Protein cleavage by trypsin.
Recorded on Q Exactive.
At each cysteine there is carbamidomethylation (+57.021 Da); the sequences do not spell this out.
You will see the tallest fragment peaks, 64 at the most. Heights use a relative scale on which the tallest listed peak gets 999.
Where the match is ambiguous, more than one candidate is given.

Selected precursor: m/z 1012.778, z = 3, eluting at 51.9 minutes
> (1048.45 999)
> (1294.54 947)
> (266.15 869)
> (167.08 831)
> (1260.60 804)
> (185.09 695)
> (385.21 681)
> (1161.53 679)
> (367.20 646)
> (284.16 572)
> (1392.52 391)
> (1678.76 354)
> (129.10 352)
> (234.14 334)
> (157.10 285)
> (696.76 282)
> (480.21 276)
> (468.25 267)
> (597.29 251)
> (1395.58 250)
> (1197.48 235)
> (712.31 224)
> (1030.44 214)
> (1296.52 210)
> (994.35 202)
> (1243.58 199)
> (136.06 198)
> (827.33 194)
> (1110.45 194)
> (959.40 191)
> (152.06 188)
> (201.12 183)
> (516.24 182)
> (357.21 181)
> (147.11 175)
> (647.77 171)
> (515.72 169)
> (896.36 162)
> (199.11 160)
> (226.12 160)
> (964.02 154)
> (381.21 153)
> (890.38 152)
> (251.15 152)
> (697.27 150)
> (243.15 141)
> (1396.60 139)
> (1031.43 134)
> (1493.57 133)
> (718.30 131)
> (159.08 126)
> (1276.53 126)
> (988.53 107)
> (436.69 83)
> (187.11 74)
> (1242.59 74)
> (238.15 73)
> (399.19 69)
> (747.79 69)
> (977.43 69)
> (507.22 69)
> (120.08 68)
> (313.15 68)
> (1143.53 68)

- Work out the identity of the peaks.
  y1 +K	147.11
y2 +S	234.14
y3 +F	381.21
y4 +S	468.25
y5 +E	597.29
y6 +D	712.31
y7 +D	827.33
y8 +S(+79.97)	994.35
y12	1392.52
y12++	696.76
y13 +T	1493.57
y19++	1030.44
b2 +NK	243.15
b5 +DSA	516.24
b7 +SD	718.30
b9 +TA	890.38
b10 +S	977.43
b11 +A	1048.45
b12 +I	1161.53
b13 +V	1260.60
y1-H2O	129.10
y8-H3PO4	896.36
y10-H3PO4	1110.45
y11-H3PO4	1197.48
y12-H3PO4	1294.54
y12-H3PO4++	647.77
y13-H3PO4	1395.58
y16-H3PO4	1678.76
b2-NH3	226.12
b9-H2O++	436.69
b10-H2O	959.40
b10-H2O++	480.21
b11-NH3	1031.43
b11-H2O++	515.72
b12-H2O	1143.53
b13-H2O	1242.59
b13-NH3	1243.58
b25-NH3++	1276.53
b28-H3PO4++	1396.60
internal PS-CO	157.10
internal SA	159.08
internal PS-H2O	167.08
internal PS	185.09
internal SV	187.11
internal TP	199.11
internal VT	201.12
internal VPS-H2O	266.15
internal VPS	284.16
internal PSVT	385.21
internal PSVD	399.19
Imm-F	120.08

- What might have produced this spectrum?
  {"NKDSASDTASAIVPSVTPSVDS(+79.97)DDESFSK": "99%"}

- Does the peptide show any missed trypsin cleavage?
  It contains 1, located after K2.

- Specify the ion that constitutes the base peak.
  The peak at m/z 1048.45 belongs to b11, i.e. the first 11 residues (NKDSASDTASA), charge 1+.

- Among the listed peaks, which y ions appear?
  y1, y2, y3, y4, y5, y6, y7, y8, y12, y13 and y19.